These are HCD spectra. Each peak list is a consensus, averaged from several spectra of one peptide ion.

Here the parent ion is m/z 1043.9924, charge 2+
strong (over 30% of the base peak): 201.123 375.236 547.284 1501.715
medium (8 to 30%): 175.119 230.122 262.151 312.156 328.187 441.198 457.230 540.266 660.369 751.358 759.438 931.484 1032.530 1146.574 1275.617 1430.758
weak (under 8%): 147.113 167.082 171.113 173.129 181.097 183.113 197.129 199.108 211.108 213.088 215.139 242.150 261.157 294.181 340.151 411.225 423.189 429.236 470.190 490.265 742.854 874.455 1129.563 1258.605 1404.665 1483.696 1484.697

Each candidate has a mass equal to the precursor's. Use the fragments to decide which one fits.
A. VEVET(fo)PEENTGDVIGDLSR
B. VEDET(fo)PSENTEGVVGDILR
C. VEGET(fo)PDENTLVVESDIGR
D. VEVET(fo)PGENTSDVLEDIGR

Option A: VEVET(fo)PEENTGDVIGDLSR. The number of matched b and y ions is 17 for A, 1 for B, 3 for C and 6 for D.

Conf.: almost certain
Matched peaks: 1501.715 [y14], 547.284 [y5], 375.236 [y3], 201.123 [a2], 1146.574 [y11], 931.484 [y9], 660.369 [y6], 759.438 [y7], 751.358 [y14^2], 175.119 [y1], 328.187 [b3], 1032.530 [y10], 1275.617 [y12], 457.230 [b4], 262.151 [y2], 490.265 [y4], 1404.665 [y13], 874.455 [y8], 429.236 [a4], 1484.697 [y14-NH3], 1258.605 [y12-NH3], 742.854 [y14-NH3^2], 470.190 [int. PEEN], 211.108 [b2-H2O], 1483.696 [y14-H2O], 171.113 [int. IG]